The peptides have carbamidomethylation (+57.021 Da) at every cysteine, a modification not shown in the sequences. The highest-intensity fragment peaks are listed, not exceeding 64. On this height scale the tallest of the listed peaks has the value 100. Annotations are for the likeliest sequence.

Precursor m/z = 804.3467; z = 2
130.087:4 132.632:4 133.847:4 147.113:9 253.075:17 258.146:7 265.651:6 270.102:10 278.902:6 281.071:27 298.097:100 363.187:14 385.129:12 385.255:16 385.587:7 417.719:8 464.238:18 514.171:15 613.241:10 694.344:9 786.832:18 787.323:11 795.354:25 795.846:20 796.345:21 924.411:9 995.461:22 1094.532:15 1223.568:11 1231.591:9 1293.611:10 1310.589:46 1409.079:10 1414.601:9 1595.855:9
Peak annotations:
  147.113 y1
  363.187 y3
  464.238 y4
  924.411 y8
  995.461 y9
  1094.532 y10
  1223.568 y11
  1310.589 y12
  298.097 b2
  385.129 b3
  514.171 b4
  613.241 b5
  130.087 y1-NH3
  258.146 y2-H2O
  270.102 a2
  795.354 precursor-H2O²⁺
  795.846 precursor-NH3²⁺
  796.345 precursor-NH3²⁺ iso1
Candidate peptides:
1) CHSEVAETTETSEK	0.99
Mods: only the fixed ones
Mass error: +0.5 ppm
Share of listed intensity explained: 67%
Bond coverage: 8 of 13
Precursor neutral mass: 1606.679 Da
Residues the ladder does not order: C1-H2, E7-E10, S12-E13

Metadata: The proteins underwent trypsin digestion. The peptide ions were fragmented by HCD.